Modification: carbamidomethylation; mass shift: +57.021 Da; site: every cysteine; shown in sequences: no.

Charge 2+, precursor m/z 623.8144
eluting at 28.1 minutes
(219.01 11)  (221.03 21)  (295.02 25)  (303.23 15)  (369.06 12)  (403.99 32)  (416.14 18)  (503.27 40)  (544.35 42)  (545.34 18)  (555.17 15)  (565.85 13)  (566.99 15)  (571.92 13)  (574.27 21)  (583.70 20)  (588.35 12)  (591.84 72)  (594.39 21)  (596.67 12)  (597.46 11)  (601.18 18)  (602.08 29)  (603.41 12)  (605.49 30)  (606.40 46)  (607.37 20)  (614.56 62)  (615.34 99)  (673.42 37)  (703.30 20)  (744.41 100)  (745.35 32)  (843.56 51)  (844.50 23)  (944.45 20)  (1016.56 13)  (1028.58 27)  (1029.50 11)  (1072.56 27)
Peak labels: 219.01 b2; 303.23 y2; 403.99 b4; 416.14 y3; 503.27 b5; 544.35 y4; 545.34 y4 iso1; 574.27 b6; 614.56 precursor-18^2; 673.42 y5; 703.30 b7; 744.41 y6; 745.35 y6 iso1; 843.56 y7; 844.50 y7 iso1; 944.45 b9; 1028.58 y9; 1029.50 y9 iso1; 1072.56 b10
Best candidate: M(ox)AGQVAEQLQR - secure
Modified residues: oxidation on M1; Monoisotopic mass: 1245.6136 Da; Precursor mass error: +0.5 ppm; Backbone bonds with an ion: 8 of 10; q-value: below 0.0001; Protein: Laminin subunit beta-3 (LAMB3, A0A8C0SZC7); Protein's organism: Canis lupus; Order taken from the database: M1-A2, G3-Q4

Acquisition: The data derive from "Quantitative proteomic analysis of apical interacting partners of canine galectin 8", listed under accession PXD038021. This sample is of Canis lupus familiaris origin. The sample: treatment: GST-galectin 8 pull-down; extract: apical biotinylation and two-step affinity purification. Enzyme: trypsin. Acquisition: CID on LTQ Orbitrap Elite. Fragments were measured at unit resolution, so match them within 0.5 m/z.